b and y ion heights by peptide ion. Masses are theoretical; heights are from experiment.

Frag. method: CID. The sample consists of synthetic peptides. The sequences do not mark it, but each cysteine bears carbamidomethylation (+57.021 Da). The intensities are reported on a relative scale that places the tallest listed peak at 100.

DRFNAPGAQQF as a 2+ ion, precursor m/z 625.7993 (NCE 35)
272.135	3	b2
294.145	6	y2
351.172	1	b6^2
379.683	1	b7^2
415.201	1	b8^2
419.204	1	b3
422.203	5	y3
479.230	5	b9^2
493.241	1	y4
533.247	14	b4
543.260	43	b10^2
550.262	1	y5
568.286	1	y10^2
604.284	100	b5
647.315	86	y6
701.337	2	b6
718.352	11	y7
758.358	2	b7
829.395	16	b8
832.395	1	y8
957.454	18	b9
979.463	5	y9
1085.512	2	b10

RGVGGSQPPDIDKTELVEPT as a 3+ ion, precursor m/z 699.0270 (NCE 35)
214.124	1	b5^2
214.130	1	b2
217.118	5	y2
313.198	1	b3
321.670	1	b7^2
346.161	5	y3
370.196	1	b8^2
370.220	1	b4
418.722	1	b9^2
427.241	1	b5
445.229	1	y4
476.236	1	b10^2
514.273	1	b6
516.266	1	y9^2
532.778	1	b11^2
558.313	1	y5
590.291	1	b12^2
630.322	1	y11^2
642.332	5	b7
654.339	1	b13^2
678.848	1	y12^2
687.356	1	y6
704.863	1	b14^2
727.375	5	y13^2
739.385	1	b8
769.384	2	b15^2
788.404	1	y7
791.404	1	y14^2
825.926	5	b16^2
834.920	1	y15^2
836.437	1	b9
863.431	1	y16^2
875.460	61	b17^2
916.499	1	y8
939.981	100	b18^2
951.464	1	b10
988.508	1	b19^2
1031.526	1	y9
1064.548	1	b11
1144.610	1	y10
1179.575	1	b12
1259.637	1	y11
1307.670	1	b13
1356.689	1	y12

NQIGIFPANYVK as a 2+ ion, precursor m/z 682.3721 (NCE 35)
243.109	8	b2
246.181	10	y2
346.192	1	y6^2
356.193	35	b3
409.245	1	y3
413.214	5	b4
476.269	1	y8^2
523.287	2	y4
526.298	11	b5
561.321	2	y10^2
594.325	12	y5
625.351	11	y11^2
673.367	100	b6
691.377	18	y6
770.420	12	b7
838.446	33	y7
841.457	1	b8
951.530	5	y8
955.500	1	b9
1008.551	85	y9
1118.563	12	b10
1121.635	10	y10
1217.631	14	b11

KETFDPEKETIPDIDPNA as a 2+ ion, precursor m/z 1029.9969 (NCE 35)
301.151	8	y3
359.193	1	b3
416.178	5	y4
506.261	1	b4
529.262	2	y5
603.288	3	b10^2
621.288	24	b5
644.289	1	y6
659.830	1	b11^2
671.330	1	y12^2
708.356	1	b12^2
718.341	1	b6
741.341	72	y7
765.870	3	b13^2
777.370	1	y14^2
822.412	6	b14^2
847.383	3	b7
854.425	5	y8
879.925	40	b15^2
901.428	1	y16^2
928.452	1	b16^2
955.473	2	y9
965.949	1	y17^2
975.478	5	b8
985.473	9	b17^2
1084.516	1	y10
1104.521	3	b9
1205.568	6	b10
1212.611	2	y11
1318.652	100	b11
1341.653	1	y12
1415.705	1	b12
1438.706	28	y13
1530.732	9	b13
1553.733	1	y14
1643.816	11	b14
1700.801	1	y15
1758.843	33	b15
1801.849	1	y16
1930.892	1	y17
1969.939	1	b17

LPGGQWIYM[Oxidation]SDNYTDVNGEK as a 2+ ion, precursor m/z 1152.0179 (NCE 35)
325.187	1	b4
333.177	4	y3
447.220	32	y4
453.246	13	b5
546.288	62	y5
577.752	6	y10^2
621.268	6	y11^2
639.325	44	b6
661.315	52	y6
752.409	64	b7
762.363	45	y7
776.317	8	y13^2
915.472	33	b8
925.426	27	y8
1039.469	99	y9
1046.949	13	y18^2
1062.508	31	b9
1095.476	7	y19^2
1154.496	3	y10
1241.528	72	y11
1264.567	31	b11
1378.610	13	b12
1388.563	43	y12
1541.673	7	b13
1551.627	100	y13
1642.721	6	b14
1664.711	38	y14
1757.748	13	b15
1850.790	10	y15
1856.816	7	b16
1970.859	2	b17
1978.849	1	y16

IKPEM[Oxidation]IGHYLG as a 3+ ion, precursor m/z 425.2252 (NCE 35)
170.123	1	b3^2
189.123	7	y2
242.186	16	b2
245.126	3	y4^2
308.162	16	b5^2
330.179	7	y6^2
339.239	1	b3
352.187	8	y3
364.704	6	b6^2
393.215	8	b7^2
403.697	69	y7^2
461.744	43	b8^2
468.218	2	y8^2
468.282	2	b4
489.246	3	y4
516.745	100	y9^2
543.276	86	b9^2
546.267	26	y5
580.792	76	y10^2
599.818	37	b10^2
615.317	9	b5
659.351	18	y6
728.401	1	b6
785.423	1	b7
806.387	1	y7
922.482	1	b8
935.429	1	y8
1032.482	1	y9
1085.545	1	b9

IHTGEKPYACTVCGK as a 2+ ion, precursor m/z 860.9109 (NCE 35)
251.150	13	b2
352.198	9	b3
364.165	17	y3
382.208	1	b7^2
398.178	1	y7^2
409.219	2	b4
463.233	4	y4
499.259	1	b9^2
528.236	1	y9^2
538.262	17	b5
564.281	6	y5
579.274	1	b10^2
592.284	6	y10^2
666.357	24	b6
679.332	3	b12^2
685.316	3	y12^2
724.312	12	y6
735.839	48	y13^2
759.347	7	b13^2
763.410	3	b7
787.858	9	b14^2
795.349	26	y7
804.369	26	y14^2
926.473	7	b8
958.412	6	y8
997.510	5	b9
1055.465	100	y9
1157.541	4	b10
1183.560	20	y10
1258.589	4	b11
1312.602	4	y11
1357.657	20	b12
1369.624	23	y12
1470.672	29	y13
1517.688	3	b13
1574.709	1	b14

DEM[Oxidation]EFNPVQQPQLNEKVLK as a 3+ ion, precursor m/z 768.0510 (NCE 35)
244.184	1	y4^2
245.077	5	b2
260.197	4	y2
359.265	3	y3
365.727	4	y6^2
392.112	9	b3
422.269	3	y7^2
486.298	7	y8^2
487.360	5	y4
521.155	15	b4
534.824	25	y9^2
598.854	10	y10^2
616.403	3	y5
662.883	11	y11^2
668.223	79	b5
712.417	11	y12^2
730.446	25	y6
760.943	42	y13^2
782.266	9	b6
817.965	100	y14^2
843.530	13	y7
879.319	2	b7
891.499	94	y15^2
956.020	61	y16^2
971.588	10	y8
978.387	7	b8
1029.538	51	y17^2
1068.641	12	y9
1078.520	8	b18^2
1106.446	5	b9
1196.700	3	y10
1234.505	5	b10
1324.758	1	y11
1331.557	1	b11

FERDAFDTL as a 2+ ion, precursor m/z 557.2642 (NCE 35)
233.150	12	y2
277.118	3	b2
310.145	1	b5^2
348.177	3	y3
383.680	1	b6^2
419.209	1	y7^2
433.219	4	b3
441.193	5	b7^2
483.730	1	y8^2
491.717	57	b8^2
495.245	2	y4
548.246	100	b4
566.282	1	y5
619.283	9	b5
681.309	1	y6
766.352	19	b6
837.410	6	y7
881.379	26	b7
966.453	1	y8
982.427	12	b8

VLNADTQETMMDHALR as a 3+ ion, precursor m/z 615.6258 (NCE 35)
175.119	1	y1
180.124	1	y3^2
213.160	4	b2
248.653	1	y4^2
288.203	1	y2
306.167	1	y5^2
327.203	2	b3
359.240	1	y3
398.240	1	b4
437.207	1	y7^2
487.731	1	y8^2
496.299	1	y4
513.267	1	b5
552.252	1	y9^2
611.326	1	y5
616.282	1	y10^2
666.805	4	y11^2
724.319	11	y12^2
742.366	1	y6
742.373	1	b7
759.837	17	y13^2
816.859	100	y14^2
835.879	1	b15^2
871.416	1	b8
873.401	7	y15^2
873.407	7	y7
972.463	1	b9
974.455	1	y8
1103.497	1	y9
1103.504	1	b10
1231.556	1	y10
1349.571	1	b12
1447.630	1	y12

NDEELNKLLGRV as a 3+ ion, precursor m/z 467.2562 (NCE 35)
166.108	1	y3^2
222.650	4	y4^2
230.077	12	b2
274.187	1	y2
279.192	3	y5^2
331.209	48	y3
343.240	3	y6^2
359.120	4	b3
400.261	10	y7^2
422.196	9	b7^2
444.293	62	y4
456.803	14	y8^2
478.738	14	b8^2
488.162	2	b4
521.324	31	y9^2
535.280	15	b9^2
557.377	12	y5
563.791	1	b10^2
585.846	100	y10^2
601.246	2	b5
641.841	1	b11^2
643.359	20	y11^2
685.472	1	y6
715.289	3	b6
799.515	1	y7
843.384	7	b7
912.599	1	y8
956.468	4	b8
1041.641	1	y9

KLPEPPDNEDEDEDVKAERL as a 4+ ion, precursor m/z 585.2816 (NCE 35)
209.126	1	y3^2
239.154	1	y6^3
242.186	5	b2
283.171	2	b5^2
288.203	1	y2
308.692	2	y5^2
331.697	2	b6^2
339.239	1	b3
358.227	16	y6^2
389.211	2	b7^2
401.867	1	y10^3
415.740	2	y7^2
417.246	1	y3
440.209	6	y11^3
446.232	6	b8^2
468.282	39	b4
480.261	5	y8^2
483.223	3	y12^3
488.283	5	y4
510.753	27	b9^2
521.237	19	y13^3
537.775	16	y9^2
559.580	7	y14^3
565.334	8	b5
568.267	12	b10^2
591.931	1	y15^3
602.296	28	y10^2
616.378	1	y5
617.615	1	b16^3
624.282	82	y16^3
632.788	2	b11^2
659.810	100	y11^2
667.296	2	y17^3
684.308	1	b18^3
690.302	1	b12^2
699.647	23	y18^3
715.446	5	y6
724.331	18	y12^2
736.341	2	b19^3
737.341	4	y19^3
754.823	2	b13^2
777.414	7	b7
781.352	10	y13^2
812.336	15	b14^2
830.473	4	y7
838.866	9	y14^2
887.392	7	y15^2
891.457	3	b8
935.919	2	y16^2
959.516	1	y8
961.437	1	b17^2
1020.500	1	b9
1074.543	1	y9
1135.527	1	b10
1203.585	1	y10
1264.569	1	b11
1318.612	1	y11

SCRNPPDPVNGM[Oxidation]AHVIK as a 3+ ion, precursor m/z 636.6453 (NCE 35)
248.070	2	b2
248.666	2	y4^2
260.197	4	y2
284.184	3	y5^2
308.137	2	b5^2
356.663	3	b6^2
359.265	7	y3
386.213	5	y7^2
404.171	7	b3
414.177	11	b7^2
443.234	11	y8^2
462.703	21	b8^2
496.324	6	y4
512.237	28	b9^2
518.214	12	b4
541.295	71	y10^2
567.361	18	y5
569.259	27	b10^2
597.770	19	b11^2
598.808	27	y11^2
615.267	100	b5
647.335	5	y12^2
671.287	9	b12^2
712.320	15	b6
714.397	8	y6
752.882	7	y14^2
771.418	21	y7
775.335	10	b14^2
824.870	17	b15^2
827.346	64	b7
830.933	11	y15^2
881.412	28	b16^2
885.461	43	y8
910.948	4	y16^2
924.399	4	b8
984.530	3	y9
1023.468	7	b9
1081.582	6	y10
1137.511	1	b10
1196.609	1	y11
1293.662	1	y12

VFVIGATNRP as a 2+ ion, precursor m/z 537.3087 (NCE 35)
247.144	30	b2
272.172	5	y2
308.164	1	y6^2
346.213	28	b3
386.215	13	y3
414.240	22	y8^2
459.297	82	b4
479.777	100	b9^2
487.262	28	y4
516.318	52	b5
558.299	20	y5
587.355	19	b6
615.321	82	y6
688.403	9	b7
728.405	45	y7
802.446	1	b8
827.473	30	y8
958.547	30	b9